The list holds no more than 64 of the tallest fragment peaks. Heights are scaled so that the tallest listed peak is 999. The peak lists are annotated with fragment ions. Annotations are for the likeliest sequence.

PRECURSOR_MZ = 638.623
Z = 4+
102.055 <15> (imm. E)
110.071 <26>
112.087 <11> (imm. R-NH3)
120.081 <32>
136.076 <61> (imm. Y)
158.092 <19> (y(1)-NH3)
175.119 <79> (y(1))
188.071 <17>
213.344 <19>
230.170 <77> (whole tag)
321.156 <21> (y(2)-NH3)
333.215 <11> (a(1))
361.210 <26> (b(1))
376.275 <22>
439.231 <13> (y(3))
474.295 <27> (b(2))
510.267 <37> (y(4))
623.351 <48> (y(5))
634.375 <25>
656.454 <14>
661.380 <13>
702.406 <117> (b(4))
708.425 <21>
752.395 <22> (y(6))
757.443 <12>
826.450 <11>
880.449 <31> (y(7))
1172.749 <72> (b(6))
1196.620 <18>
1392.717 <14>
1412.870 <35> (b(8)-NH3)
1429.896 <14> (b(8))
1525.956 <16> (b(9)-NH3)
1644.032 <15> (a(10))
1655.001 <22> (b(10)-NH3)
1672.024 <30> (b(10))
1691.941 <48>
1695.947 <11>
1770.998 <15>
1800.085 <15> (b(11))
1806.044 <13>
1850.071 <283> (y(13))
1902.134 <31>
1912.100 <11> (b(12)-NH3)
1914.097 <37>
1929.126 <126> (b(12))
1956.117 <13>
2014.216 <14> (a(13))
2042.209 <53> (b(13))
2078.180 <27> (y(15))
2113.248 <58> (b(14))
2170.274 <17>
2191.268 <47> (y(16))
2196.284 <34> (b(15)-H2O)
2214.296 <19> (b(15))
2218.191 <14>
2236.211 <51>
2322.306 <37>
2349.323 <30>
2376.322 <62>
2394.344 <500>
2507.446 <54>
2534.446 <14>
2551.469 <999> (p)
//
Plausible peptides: {"(+229.16)-MLLDIK(+229.16)TRLEQEIATYR": "confident"}
Calculated monoisotopic mass: 2550.4609 Da; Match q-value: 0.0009; Order not shown by the fragments: L3-D4, I5-K6, T7-R8, L9-E10

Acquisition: Derived from Homo sapiens. Sample conditions: material: esophageal biopsy; multiplexed: Barrett's esophagus, paired adjacent normal and non-Barrett's control biopsies. The protease used was trypsin. For these measurements the instrument was Q Exactive HF-X. Charge deconvolution was applied to those fragments whose charge was readable.